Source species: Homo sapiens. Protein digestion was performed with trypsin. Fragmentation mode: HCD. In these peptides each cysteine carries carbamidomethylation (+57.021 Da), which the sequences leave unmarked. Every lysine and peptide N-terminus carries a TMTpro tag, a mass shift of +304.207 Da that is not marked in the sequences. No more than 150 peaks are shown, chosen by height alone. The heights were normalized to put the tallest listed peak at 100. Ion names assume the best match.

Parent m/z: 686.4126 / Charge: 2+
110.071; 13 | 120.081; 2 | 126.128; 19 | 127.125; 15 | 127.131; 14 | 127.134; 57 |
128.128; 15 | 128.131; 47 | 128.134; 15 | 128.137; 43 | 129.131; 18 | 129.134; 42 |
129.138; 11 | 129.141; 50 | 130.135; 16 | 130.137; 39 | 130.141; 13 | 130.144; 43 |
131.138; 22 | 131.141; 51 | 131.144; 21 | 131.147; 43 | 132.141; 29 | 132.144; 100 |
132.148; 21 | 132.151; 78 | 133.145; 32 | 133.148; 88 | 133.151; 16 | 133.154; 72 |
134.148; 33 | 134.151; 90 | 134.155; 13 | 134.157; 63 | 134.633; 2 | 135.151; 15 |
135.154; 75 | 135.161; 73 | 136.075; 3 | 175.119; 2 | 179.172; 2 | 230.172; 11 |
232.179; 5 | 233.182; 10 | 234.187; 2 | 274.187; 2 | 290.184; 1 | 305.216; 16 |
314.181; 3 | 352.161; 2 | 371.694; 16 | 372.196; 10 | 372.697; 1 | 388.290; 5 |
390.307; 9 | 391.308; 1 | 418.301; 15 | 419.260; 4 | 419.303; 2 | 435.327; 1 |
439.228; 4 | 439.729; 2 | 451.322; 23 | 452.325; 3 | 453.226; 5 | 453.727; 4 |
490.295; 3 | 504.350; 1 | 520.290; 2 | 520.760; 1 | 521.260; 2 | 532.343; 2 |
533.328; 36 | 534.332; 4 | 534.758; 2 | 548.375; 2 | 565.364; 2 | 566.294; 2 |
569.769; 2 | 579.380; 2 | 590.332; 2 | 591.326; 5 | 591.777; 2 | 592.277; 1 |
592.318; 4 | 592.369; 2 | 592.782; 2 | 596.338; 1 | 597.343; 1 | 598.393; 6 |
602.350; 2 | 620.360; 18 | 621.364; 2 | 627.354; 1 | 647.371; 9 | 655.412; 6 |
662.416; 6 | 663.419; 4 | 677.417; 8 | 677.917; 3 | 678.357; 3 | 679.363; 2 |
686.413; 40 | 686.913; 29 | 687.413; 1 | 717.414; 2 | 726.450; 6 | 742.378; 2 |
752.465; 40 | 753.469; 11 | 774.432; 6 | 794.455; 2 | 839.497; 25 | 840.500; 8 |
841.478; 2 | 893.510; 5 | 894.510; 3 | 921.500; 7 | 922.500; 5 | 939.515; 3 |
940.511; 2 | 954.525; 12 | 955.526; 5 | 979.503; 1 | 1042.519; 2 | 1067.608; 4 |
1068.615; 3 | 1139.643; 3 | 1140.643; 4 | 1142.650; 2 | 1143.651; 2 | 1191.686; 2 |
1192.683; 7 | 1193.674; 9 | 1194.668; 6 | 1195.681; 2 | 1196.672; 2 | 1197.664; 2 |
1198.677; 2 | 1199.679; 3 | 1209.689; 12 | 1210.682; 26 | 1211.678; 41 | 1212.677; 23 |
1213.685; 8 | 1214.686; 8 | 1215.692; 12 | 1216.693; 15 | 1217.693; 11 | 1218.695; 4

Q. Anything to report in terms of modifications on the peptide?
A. No, nothing to report.

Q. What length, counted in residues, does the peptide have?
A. 7 residues.

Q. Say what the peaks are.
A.
451.322  y1 +K
598.393  y2 +F
655.412  y3 +G
752.465  y4 +P
839.497  y5 +S
954.525  y6 +D
418.301  b1 +I
533.328  b2 +D
620.360  b3 +S
717.414  b4 +P
774.432  b5 +G
921.500  b6 +F
602.350  b3-H2O
390.307  a1
592.369  a3
893.510  a6
686.413  p++
120.081  immonium F
305.216  cleaved tag
126.128  reporter
127.125  reporter
127.131  reporter
127.134  reporter
128.128  reporter
128.131  reporter
128.134  reporter
128.137  reporter
129.131  reporter
129.134  reporter
129.138  reporter
129.141  reporter
130.135  reporter
130.137  reporter
130.141  reporter
130.144  reporter
131.138  reporter
131.141  reporter
131.144  reporter
131.147  reporter
132.141  reporter
132.144  reporter
132.148  reporter
132.151  reporter
133.145  reporter
133.148  reporter
133.151  reporter
133.154  reporter
134.148  reporter
134.151  reporter
134.155  reporter
134.157  reporter
135.151  reporter
135.154  reporter
135.161  reporter
391.308  a1 13C
419.303  b1 13C
452.325  y1 13C
534.332  b2 13C
621.364  b3 13C
686.913  p++ 13C
687.413  p++ 13C2
753.469  y4 13C
840.500  y5 13C
894.510  a6 13C
922.500  b6 13C
955.526  y6 13C

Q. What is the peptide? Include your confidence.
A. IDSPGFK
Match confidence: almost certain

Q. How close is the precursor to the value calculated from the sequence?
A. Since the calculated m/z is 686.4100, the error works out to +3.8 ppm.

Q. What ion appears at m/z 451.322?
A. Peak at m/z 451.322, assigned y1: the last residue (K), charge 1+.

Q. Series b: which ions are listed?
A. b1, b2, b3, b4, b5 and b6.

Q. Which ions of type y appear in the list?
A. y1, y2, y3, y4, y5 and y6.